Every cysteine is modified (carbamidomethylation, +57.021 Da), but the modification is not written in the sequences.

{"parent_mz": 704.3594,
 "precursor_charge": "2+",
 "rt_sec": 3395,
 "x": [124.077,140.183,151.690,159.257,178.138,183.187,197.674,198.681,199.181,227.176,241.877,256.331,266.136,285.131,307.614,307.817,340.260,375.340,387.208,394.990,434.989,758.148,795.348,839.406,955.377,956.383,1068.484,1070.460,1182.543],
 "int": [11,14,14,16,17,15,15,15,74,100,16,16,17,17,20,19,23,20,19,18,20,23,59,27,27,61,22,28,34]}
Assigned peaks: 795.348: y6, 955.377: y7 +C, 227.176: b2 +LI, 340.260: b3 +I, 199.181: a2, 387.208: int. IIC
Proposed sequence: LIIICPYNCNK 90%
Elemental formula: C62H102N16O17S2
Monoisotopic mass: 1406.7050 Da
Precursor mass error: -0.6 ppm
Organism: Plasmodium berghei

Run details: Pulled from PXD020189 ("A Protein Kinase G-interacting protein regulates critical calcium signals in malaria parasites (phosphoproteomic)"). Organism: Plasmodium berghei ANKA. The study examines how the cGMP-dependent protein kinase PKG controls calcium signals in malaria parasites through its partner protein ICM1. Phosphoproteomic analysis in Plasmodium berghei gametocytes maps a densely phosphorylated ICM1 region whose phosphorylation depends on PKG activity. Recorded for this sample: strain: ANKA. The digestion used trypsin. Instrument: Orbitrap Fusion Lumos.